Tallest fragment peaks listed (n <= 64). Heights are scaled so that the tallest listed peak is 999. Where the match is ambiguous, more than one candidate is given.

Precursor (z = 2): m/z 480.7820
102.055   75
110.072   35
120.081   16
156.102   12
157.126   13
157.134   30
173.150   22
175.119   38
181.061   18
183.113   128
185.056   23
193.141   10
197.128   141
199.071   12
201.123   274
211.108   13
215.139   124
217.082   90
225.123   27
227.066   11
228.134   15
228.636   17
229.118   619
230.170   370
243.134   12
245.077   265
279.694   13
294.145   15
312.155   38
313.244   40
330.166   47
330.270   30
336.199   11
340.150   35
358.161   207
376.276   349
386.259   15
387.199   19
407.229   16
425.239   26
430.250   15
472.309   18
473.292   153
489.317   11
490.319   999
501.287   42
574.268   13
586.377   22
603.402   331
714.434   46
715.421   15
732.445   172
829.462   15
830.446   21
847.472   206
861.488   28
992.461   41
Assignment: (+42.01)-LSDLGGK(+229.16)
Estimated confidence: 0.95
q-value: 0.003; Protein: RCG44871 (rCG_44871, A6I4S2); Position in protein: 2-8; Protein's organism: Rattus norvegicus; Observed mass: 959.549 Da; Residues the ladder does not order: none
Labelled peaks:
102.055   75 "none"
110.072   35 "none"
120.081   16 "none"
156.102   12 "b1"
157.126   13 "none"
157.134   30 "none"
173.150   22 "none"
175.119   38 "none"
181.061   18 "none"
183.113   128 "none"
185.056   23 "none"
193.141   10 "none"
197.128   141 "none"
199.071   12 "none"
201.123   274 "internal DL-CO"
211.108   13 "none"
215.139   124 "a2"
217.082   90 "none"
225.123   27 "b2-H2O"
227.066   11 "none"
228.134   15 "internal LGG"
228.636   17 "none"
229.118   619 "internal DL"
230.170   370 "intact tag"
243.134   12 "b2"
245.077   265 "none"
279.694   13 "none"
294.145   15 "none"
312.155   38 "none"
313.244   40 "none"
330.166   47 "a3"
330.270   30 "none"
336.199   11 "none"
340.150   35 "b3-H2O"
358.161   207 "b3"
376.276   349 "y1"
386.259   15 "none"
387.199   19 "none"
407.229   16 "none"
425.239   26 "none"
430.250   15 "none"
472.309   18 "y3-H2O"
473.292   153 "y3-NH3"
489.317   11 "none"
490.319   999 "y3"
501.287   42 "none"
574.268   13 "none"
586.377   22 "y4-NH3"
603.402   331 "y4"
714.434   46 "none"
715.421   15 "none"
732.445   172 "none"
829.462   15 "none"
830.446   21 "none"
847.472   206 "none"
861.488   28 "none"
992.461   41 "none"

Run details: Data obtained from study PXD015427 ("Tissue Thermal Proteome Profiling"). Sample from Rattus norvegicus. The digestion used trypsin. The peptide ions were fragmented by HCD; the mass spectrometer was Q Exactive.